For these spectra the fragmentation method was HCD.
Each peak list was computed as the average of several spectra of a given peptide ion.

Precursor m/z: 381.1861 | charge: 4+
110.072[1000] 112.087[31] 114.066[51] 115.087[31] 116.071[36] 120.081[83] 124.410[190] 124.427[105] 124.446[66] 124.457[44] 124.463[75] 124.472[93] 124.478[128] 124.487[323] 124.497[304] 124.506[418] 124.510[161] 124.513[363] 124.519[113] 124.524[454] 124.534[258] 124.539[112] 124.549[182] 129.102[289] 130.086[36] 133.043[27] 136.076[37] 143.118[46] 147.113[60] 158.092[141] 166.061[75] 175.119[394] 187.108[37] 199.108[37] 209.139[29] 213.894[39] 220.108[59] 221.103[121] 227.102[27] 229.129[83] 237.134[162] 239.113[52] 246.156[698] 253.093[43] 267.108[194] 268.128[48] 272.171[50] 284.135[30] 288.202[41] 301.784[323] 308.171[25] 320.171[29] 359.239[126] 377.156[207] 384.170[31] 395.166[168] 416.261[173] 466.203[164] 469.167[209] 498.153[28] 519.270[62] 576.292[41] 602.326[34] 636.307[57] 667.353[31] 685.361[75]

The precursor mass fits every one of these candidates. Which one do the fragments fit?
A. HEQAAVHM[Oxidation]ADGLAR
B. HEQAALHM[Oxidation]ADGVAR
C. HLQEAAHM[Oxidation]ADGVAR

The answer is HEQAAVHM[Oxidation]ADGLAR, option A.

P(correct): 99%
Fragment assignments: 110.072 imm H | 246.156 y2 | 175.119 y1 | 377.156 b3-H2O | 267.108 b2 | 416.261 y4 | 395.166 b3 | 466.203 b4 | 158.092 y1-NH3 | 359.239 y3 | 229.129 y2-NH3 | 685.361 y7-CH4SO | 636.307 b6 | 239.113 a2 | 602.326 y6 | 112.087 imm R-NH3 | 384.170 int(VHM[Oxidation]) | 308.171 int(AVH)